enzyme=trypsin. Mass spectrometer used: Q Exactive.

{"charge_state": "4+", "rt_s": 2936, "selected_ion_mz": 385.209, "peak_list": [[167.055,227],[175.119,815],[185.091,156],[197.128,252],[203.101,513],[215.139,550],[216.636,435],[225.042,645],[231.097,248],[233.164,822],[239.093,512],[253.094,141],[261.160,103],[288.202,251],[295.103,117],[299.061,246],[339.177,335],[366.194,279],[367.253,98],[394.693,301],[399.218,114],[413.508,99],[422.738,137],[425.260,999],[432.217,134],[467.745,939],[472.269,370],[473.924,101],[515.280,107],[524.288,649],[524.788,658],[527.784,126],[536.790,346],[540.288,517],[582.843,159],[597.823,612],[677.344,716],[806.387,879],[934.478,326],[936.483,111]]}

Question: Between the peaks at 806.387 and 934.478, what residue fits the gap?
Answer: A residue mass of 128.095, that of lysine (K), matches the observed gap of 128.091.

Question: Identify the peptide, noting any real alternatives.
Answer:
1. TELFLKEHDHLR | 0.99

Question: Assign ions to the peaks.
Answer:
  175.12 y1
  203.10 a2
  231.10 b2
  233.16 internal LF-CO
  253.09 internal HD
  261.16 internal LF
  288.20 y2
  339.18 y5++
  394.69 y6-H2O++
  425.26 y3
  467.75 y7++
  515.28 y8-H2O++
  524.29 y8++
  524.79 y8++ iso1
  540.29 y4
  597.82 y9++
  677.34 y5
  806.39 y6
  934.48 y7

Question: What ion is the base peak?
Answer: The peak at m/z 425.260 belongs to y3, i.e. the last 3 residues (HLR), charge 1+.